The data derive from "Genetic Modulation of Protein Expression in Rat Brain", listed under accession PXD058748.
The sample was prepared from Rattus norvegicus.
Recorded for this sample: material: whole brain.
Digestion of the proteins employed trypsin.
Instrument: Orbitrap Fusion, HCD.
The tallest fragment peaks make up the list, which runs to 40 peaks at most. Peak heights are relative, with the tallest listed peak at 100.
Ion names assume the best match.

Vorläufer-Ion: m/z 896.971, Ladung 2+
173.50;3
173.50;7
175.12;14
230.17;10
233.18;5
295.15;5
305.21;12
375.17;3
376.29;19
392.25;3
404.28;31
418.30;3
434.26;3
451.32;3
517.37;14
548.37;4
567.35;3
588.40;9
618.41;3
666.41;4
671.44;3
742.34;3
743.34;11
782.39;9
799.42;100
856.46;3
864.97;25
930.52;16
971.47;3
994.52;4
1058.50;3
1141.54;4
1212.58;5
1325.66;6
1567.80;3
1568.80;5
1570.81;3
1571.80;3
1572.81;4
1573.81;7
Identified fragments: 175.12 y1, 295.15 y2-NH3, 305.21 intact tag, 375.17 int. PNY, 376.29 a1, 404.28 b1, 517.37 b2, 588.40 b3, 671.44 b4-CH4SO, 782.39 y6-NH3, 799.42 y6, 864.97 prec-CH4SO++, 930.52 b7-CH4SO, 971.47 y8, 994.52 b7, 1058.50 y9, 1141.54 y10-CH4SO, 1212.58 y11-CH4SO, 1325.66 y12-CH4SO
Rank 1: [TMTpro]-VLAM[Oxidation]SGDPNYLHR (confidence 0.99)
Molecular formula: C72[13C]7H126N20[15N]2O23S | Monoisotopic mass: 1791.9262 Da | Neutral mass: 1791.927 Da | Residues the ladder does not order: G6-D7, P8-H12